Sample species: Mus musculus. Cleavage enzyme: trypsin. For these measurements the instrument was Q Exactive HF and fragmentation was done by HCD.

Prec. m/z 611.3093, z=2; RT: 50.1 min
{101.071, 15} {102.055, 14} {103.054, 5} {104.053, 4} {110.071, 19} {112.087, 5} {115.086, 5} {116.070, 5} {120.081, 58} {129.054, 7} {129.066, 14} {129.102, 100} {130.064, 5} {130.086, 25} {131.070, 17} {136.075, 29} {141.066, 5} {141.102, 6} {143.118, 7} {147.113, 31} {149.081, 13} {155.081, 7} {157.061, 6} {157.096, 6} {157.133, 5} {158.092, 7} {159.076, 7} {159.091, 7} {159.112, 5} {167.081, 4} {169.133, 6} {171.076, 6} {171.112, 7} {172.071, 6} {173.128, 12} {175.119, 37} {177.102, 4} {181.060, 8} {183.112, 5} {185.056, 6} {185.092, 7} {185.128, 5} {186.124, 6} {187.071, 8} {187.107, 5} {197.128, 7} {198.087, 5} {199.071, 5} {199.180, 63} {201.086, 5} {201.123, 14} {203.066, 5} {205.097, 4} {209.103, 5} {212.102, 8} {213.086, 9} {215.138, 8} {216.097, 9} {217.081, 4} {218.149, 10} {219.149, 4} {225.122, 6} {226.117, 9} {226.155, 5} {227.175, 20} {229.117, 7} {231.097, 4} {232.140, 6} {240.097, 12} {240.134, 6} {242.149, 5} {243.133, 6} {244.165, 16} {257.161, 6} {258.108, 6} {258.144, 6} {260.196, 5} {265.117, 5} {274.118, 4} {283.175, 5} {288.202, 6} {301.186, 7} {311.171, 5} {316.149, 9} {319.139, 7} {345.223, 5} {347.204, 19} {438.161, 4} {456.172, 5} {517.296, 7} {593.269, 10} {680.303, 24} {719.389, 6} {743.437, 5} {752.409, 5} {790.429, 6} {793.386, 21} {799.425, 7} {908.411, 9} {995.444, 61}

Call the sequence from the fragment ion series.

Precursor m/z 611.3093, charge 2+, neutral mass 1220.604 Da.

y ions in order from the C-terminus, measured from water plus a proton (19.018):
y1 175.119: +156.101 = R
y3 347.204: +172.085 = perhaps A + T (order unknown)
y5 593.269: +246.065 = perhaps D + M (order unknown)
y6 680.303: +87.034 = S
y7 793.386: +113.083 = L/I
y8 908.411: +115.025 = D
y9 995.444: +87.033 = S
From the end of the y ladder to the whole peptide (MH+): 226.17 = possibly L/I + L/I

Combined: (226.17 Da)SDLS(246.065 Da)(172.085 Da)R. These steps give only the mass of each gap. Read L as L or I.

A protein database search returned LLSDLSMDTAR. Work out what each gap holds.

226.17 = LL (calculated 226.168)
246.065 = MD (calculated 246.067)
172.085 = TA (calculated 172.085)
Peptide mass: 1220.607 Da (calculated).

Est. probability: 99%
Peak annotations:
199.180 a2+
995.444 y9+
175.119 y1+
680.303 y6+
793.386 y7+
227.175 b2+
347.204 y3+
593.269 y5+
908.411 y8+
316.149 int. LSD
158.092 y1-NH3+
112.087 Imm-R-NH3
104.053 Imm-M